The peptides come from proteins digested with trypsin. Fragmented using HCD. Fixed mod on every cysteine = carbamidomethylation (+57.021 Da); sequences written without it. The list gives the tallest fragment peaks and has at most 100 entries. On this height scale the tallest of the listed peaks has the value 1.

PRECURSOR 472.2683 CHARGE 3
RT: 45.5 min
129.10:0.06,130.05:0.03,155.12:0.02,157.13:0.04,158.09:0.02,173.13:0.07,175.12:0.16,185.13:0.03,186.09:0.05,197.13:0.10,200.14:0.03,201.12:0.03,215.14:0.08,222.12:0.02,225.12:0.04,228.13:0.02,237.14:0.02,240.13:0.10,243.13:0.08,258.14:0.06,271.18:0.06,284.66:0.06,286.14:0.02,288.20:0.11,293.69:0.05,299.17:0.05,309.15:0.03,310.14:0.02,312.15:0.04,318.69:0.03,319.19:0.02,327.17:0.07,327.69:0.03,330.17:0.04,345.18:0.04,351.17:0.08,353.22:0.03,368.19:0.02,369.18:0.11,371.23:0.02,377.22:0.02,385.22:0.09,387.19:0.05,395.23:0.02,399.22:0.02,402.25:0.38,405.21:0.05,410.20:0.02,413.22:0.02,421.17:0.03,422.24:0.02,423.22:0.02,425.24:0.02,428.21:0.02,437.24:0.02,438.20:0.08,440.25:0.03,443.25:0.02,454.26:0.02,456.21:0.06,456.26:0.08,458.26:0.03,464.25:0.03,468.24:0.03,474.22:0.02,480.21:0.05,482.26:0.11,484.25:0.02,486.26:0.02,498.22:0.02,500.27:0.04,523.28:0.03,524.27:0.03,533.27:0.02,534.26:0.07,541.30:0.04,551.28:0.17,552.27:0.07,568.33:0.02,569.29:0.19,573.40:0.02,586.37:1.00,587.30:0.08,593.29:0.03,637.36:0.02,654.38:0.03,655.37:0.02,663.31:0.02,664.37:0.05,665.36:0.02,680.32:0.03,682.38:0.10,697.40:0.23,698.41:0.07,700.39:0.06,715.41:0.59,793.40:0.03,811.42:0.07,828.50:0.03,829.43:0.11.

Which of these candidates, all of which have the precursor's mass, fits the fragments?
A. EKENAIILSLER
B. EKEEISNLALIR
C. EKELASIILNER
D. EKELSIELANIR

Selected: D, EKELSIELANIR. Count the b and y ions that match: 4 for A, 4 for B, 5 for C and 15 for D.

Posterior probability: 99%
Annotated peaks: int(LA-28) 157.13, y1-17 158.09, int(LS-28) 173.13, y1 175.12, int(LA) 185.13, int(AN) 186.09, int(NI-28) 200.14, int(LS) 201.12, int(EL-28) 215.14, int(EL-18) 225.12, int(NI) 228.13, y4(2+) 237.14, b2-18 240.13, int(EL) 243.13, b2 258.14, y2-17 271.18, y2 288.20, y5(2+) 293.69, int(LAN) 299.17, int(ELS-18) 312.15, int(ELS) 330.17, int(KEL-18) 353.22, b3-18 369.18, int(KEL) 371.23, y3-17 385.22, b3 387.19, y3 402.25, int(ELAN) 428.21, int(ELSI) 443.25, y4-17 456.26, y8(2+) 458.26, b4-18 482.26, b4 500.27, b5-18 569.29, y5 586.37, b5 587.30, b6-18 682.38, y6-18 697.40, b6 700.39, y6 715.41, b7-18 811.42, y7 828.50, b7 829.43